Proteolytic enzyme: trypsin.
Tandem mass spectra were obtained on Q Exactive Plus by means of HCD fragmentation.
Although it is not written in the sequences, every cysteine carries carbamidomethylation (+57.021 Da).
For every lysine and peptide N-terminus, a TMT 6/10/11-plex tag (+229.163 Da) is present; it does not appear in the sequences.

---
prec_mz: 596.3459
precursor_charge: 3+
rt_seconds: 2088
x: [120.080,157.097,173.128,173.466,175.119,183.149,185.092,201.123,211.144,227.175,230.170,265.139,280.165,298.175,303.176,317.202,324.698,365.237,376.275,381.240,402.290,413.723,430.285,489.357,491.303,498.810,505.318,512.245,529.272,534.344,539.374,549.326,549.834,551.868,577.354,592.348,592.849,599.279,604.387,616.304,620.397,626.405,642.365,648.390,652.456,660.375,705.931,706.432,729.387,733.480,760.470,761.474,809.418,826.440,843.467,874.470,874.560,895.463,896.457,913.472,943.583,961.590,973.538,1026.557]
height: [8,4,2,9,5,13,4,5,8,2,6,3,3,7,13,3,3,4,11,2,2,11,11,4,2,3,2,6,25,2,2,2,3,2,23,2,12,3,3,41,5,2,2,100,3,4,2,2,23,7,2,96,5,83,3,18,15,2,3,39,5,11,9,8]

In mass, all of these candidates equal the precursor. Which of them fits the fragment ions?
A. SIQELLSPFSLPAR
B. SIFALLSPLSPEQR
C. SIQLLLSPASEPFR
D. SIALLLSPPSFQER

SIFALLSPLSPEQR, option B. How many b and y ions does each candidate match? 4 for A, 17 for B, 3 for C and 3 for D.

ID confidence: very high, 99%
Assigned peaks: 175.119 y1, 303.176 y2, 529.272 y4, 265.139 y4^2, 616.304 y5, 729.387 y6, 826.440 y7, 413.723 y7^2, 913.472 y8, 1026.557 y9, 317.202 b1, 430.285 b2, 577.354 b3, 648.390 b4, 761.474 b5, 874.560 b6, 961.590 b7, 512.245 y4-NH3, 599.279 y5-NH3, 809.418 y7-NH3, 895.463 y8-H2O, 943.583 b7-H2O, 402.290 a2, 620.397 a4, 733.480 a5, 157.097 int(SP-CO), 173.128 int(LS-CO), 183.149 int(PL-CO), 185.092 int(SP), 201.123 int(LS), 211.144 int(PL), 227.175 int(LL), 280.165 int(LSP-H2O), 298.175 int(LSP), 120.080 immonium F, 230.170 tag ion